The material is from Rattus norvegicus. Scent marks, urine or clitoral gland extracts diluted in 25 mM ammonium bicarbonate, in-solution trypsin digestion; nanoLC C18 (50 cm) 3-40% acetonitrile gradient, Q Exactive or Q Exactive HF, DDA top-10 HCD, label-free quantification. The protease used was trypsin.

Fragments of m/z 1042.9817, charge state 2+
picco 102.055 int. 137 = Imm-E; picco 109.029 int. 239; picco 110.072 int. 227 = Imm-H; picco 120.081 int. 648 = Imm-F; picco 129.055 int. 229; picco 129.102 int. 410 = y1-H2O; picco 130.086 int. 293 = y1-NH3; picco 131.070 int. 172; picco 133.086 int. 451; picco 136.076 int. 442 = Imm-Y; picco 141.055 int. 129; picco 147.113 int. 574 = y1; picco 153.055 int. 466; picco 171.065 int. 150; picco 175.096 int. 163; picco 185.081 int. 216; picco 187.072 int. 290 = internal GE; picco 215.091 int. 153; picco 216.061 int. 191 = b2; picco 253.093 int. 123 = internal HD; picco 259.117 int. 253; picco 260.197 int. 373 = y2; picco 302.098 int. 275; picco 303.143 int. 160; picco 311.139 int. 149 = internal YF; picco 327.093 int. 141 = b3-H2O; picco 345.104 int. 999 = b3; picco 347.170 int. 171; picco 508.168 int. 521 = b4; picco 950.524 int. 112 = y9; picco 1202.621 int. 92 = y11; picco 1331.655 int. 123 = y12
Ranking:
1. (carb)-DGEYFVEHDGGNTFTILK, 0.35
Neutral mass: 2083.949 Da